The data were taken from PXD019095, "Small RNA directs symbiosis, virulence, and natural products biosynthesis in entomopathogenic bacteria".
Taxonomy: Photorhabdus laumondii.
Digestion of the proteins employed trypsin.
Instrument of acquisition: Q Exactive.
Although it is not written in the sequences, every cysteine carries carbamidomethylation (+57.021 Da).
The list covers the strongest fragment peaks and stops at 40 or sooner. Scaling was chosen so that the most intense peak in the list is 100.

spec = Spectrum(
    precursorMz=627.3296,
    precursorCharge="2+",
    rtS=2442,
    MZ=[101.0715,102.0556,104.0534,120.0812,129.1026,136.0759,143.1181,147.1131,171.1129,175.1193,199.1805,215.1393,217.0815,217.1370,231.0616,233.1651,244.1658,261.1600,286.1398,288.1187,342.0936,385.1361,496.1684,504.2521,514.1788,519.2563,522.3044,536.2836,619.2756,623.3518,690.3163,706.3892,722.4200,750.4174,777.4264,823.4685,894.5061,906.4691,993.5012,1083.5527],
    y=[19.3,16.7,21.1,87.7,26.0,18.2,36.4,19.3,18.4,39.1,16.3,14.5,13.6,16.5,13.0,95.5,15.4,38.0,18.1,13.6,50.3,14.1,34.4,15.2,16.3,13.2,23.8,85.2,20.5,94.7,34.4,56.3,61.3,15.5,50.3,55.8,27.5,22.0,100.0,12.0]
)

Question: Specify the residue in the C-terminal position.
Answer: That is arginine (R).

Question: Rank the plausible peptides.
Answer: LFSEAGIPTYR
Probability correct: 0.99

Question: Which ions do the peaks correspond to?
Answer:
y9 993.5012
a2 233.1651
Imm-F 120.0812
y4 536.2836
y6 706.3892
y7 777.4264
y1 175.1193
b2 261.1600
y8 906.4691
Imm-Y 136.0759
Imm-E 102.0556
int. SEA 288.1187
int. SE 217.0815
y4-17 519.2563
Probable co-eluting peptide: AVDAFYALQQK [z=2] - y1 147.1131, b2 171.1129, b3 286.1398, b5 504.2521, y6 750.4174, y9 1083.5527